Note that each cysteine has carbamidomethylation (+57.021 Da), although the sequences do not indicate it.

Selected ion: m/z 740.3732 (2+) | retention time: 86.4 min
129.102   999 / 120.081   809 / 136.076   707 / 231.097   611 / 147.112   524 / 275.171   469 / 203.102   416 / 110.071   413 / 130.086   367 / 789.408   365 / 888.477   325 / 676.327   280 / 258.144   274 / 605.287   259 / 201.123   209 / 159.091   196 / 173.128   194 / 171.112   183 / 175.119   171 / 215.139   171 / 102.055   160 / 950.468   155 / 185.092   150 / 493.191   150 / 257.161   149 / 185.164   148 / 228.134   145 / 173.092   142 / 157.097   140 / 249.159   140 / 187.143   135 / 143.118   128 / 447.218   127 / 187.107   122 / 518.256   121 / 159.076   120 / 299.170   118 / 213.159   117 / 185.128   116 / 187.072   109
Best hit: TEFDVVLASAGDQK
Match probability: 99%
Modified residues: none; Calculated mass: 1478.7253 Da; Error: +4.4 ppm; Intensity explained: 65%; Bond coverage: 10 of 13; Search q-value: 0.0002; Measured neutral mass: 1478.732 Da; Stretches of unproven order: T1-E2, F3-D4, G11-D12
Annotated peaks: 147.112 -> y1, 275.171 -> y2, 447.218 -> y4, 518.256 -> y5, 605.287 -> y6, 676.327 -> y7, 789.408 -> y8, 888.477 -> y9, 231.097 -> b2, 493.191 -> b4, 129.102 -> y1-H2O, 130.086 -> y1-NH3, 257.161 -> y2-H2O, 258.144 -> y2-NH3, 203.102 -> a2, 159.076 -> int AS, 185.128 -> int LA, 185.164 -> int VL-CO, 213.159 -> int VL, 102.055 -> Imm-E, 120.081 -> Imm-F

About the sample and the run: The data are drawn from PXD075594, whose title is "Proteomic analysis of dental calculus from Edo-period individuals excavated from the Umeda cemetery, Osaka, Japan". Calculus (<10 mg) decalcified with EDTA (Tryps-IN protocol); EDTA supernatant and washed pellet fractions digested with trypsin and Lys-C, C18 StageTip cleanup; LC-MS/MS on Orbitrap Q Exactive Plus. Conditions of this sample: organism: Homo sapiens; material: dental calculus (archaeological). Protease: trypsin. The mass spectrometer used was Q Exactive Plus, with HCD as the fragmentation method.